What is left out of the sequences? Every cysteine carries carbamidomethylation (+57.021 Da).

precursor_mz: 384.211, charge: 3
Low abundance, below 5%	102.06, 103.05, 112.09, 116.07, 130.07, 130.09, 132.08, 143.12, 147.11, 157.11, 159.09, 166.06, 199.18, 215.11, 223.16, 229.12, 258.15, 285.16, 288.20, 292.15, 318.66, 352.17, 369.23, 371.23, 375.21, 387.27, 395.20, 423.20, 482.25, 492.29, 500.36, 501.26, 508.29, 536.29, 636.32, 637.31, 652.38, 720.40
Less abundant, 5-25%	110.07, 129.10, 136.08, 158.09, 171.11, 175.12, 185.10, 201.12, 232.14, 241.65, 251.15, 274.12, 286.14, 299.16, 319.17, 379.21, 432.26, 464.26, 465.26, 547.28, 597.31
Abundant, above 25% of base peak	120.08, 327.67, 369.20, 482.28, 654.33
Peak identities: y1 175.12; y2 232.14; y3 369.20; y3++ 185.10; y4 482.28; y4++ 241.65; y5 597.31; y5++ 299.16; y6 654.33; y6++ 327.67; y1-H2O 157.11; y1-NH3 158.09; y2-NH3 215.11; y3-NH3 352.17; y6-H2O 636.32; y6-NH3 637.31; y6-H2O++ 318.66; y7-H2O++ 375.21; int IG-CO 143.12; int IG 171.11; int DI-CO 201.12; int IH-CO 223.16; int DI 229.12; int IH 251.15; int IGD 286.14; int GDIH 423.20; Imm-H 110.07; Imm-R-NH3 112.09
Possible peptides:
#1 [Acetyl]-DLLIGDIHGR (prob. 0.99)
Mods: acetylation on the N-terminus
Molecular formula: C50H83N15O16
Calculated monoisotopic mass: 1149.6142 Da
Intensity explained: 74%

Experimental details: The sample originates from Homo sapiens. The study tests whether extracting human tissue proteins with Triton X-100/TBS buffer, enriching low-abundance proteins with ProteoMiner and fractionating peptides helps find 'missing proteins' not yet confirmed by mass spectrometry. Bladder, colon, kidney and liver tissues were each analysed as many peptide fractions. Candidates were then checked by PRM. Experimental condition: material: kidney tissue; method: LC-MS/MS, Q Exactive HF. Digestion: trypsin. Fragmentation: HCD.